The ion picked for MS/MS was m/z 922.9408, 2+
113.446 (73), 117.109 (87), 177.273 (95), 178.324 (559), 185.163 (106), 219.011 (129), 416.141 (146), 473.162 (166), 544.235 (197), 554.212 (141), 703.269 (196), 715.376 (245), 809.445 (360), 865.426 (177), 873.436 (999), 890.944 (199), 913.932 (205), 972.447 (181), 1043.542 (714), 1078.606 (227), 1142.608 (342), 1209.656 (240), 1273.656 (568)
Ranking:
- DGDGAGVMVGLPHAFM[Oxidation]VR | 90%
PTMs: oxidation on M16
Chemical formula: C79H125N23O24S2
Share of listed intensity explained: 78%
Bonds covered: 7 of 17
Residues the ladder does not order: G2-A5, G10-L11, P12-R18
Identified fragments:
113.446 73 n/a
117.109 87 n/a
177.273 95 n/a
178.324 559 n/a
185.163 106 n/a
219.011 129 n/a
416.141 146 b5
473.162 166 b6
544.235 197 n/a
554.212 141 n/a
703.269 196 b8
715.376 245 y13^2
809.445 360 y7-CH4SO
865.426 177 y17^2
873.436 999 y7
890.944 199 precursor-CH4SO^2
913.932 205 precursor-H2O^2
972.447 181 b11
1043.542 714 y9
1078.606 227 y10-CH4SO
1142.608 342 y10
1209.656 240 y11-CH4SO
1273.656 568 y11

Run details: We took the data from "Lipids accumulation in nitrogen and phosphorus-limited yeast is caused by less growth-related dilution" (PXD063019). The study covers Yarrowia lipolytica and Rhodotorula toruloides. Experimental condition: strain: IFO0880; material: cells; method: label-free data-dependent acquisition, Orbitrap Fusion Lumos. Digestion: trypsin. Fragmentation = HCD.